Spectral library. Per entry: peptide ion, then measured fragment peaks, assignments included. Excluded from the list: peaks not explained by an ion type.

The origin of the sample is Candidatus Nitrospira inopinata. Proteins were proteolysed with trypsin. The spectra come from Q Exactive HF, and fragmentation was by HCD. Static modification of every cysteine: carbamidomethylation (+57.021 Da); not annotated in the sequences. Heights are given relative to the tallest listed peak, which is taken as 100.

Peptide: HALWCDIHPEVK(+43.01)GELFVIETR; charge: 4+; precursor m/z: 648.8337
181.1087 12 a2+
185.1653 7 internal-VI-CO
187.0718 13 internal-GE
209.1038 44 b2+
213.1600 4 internal-VI
215.1397 4 internal-EL-CO
219.1497 15 internal-FV-CO
227.1032 6 internal-PE
233.1653 7 internal-LF-CO
243.1346 6 internal-EL
247.1445 6 internal-FV
259.1407 7 y2-NH3+
261.1605 4 internal-LF
276.1673 49 y2+
300.1559 5 internal-GEL
304.1776 13 b3-H2O+
322.1883 13 b3+
326.1717 6 internal-PEV
387.1997 4 y3-H2O+
405.2101 34 y3+
508.2690 5 b4+
517.2384 5 b8++
518.2947 100 y4+
617.3629 92 y5+
630.2859 19 b10++
679.8215 26 b11++
683.3362 4 internal-PEVK(+43.01)GE
756.8574 21 b12-NH3++
764.4318 73 y6+
765.3693 5 b12++
765.8710 6 b12++ isotope
783.3264 16 b6+
785.3706 15 b13-NH3++
793.8822 6 b13++
849.8903 32 b14-NH3++
858.4029 27 b14++
877.5151 14 y7+
896.4092 14 b7+
906.4321 8 b15-NH3++
914.9452 9 b15++
1005.4725 8 a8+
1033.4695 27 b8+
1063.5750 5 y9+
1358.6353 4 b11+
ID confidence: high

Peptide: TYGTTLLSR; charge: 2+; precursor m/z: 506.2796
74.0610 9 a1+
86.0972 32 immonium L/I
112.0876 3 immonium R-NH3
136.0761 21 immonium Y
175.1194 17 y1+
187.1445 6 internal-TL-CO
215.1393 3 internal-TL
237.1239 100 a2+
262.1518 4 y2+
265.1188 10 b2+
322.1402 3 b3+
375.2357 5 y3+
488.3202 5 y4+
589.3687 10 y5+
690.4156 7 y6+
729.4268 8 y7-H2O+
747.4375 63 y7+
ID confidence: very high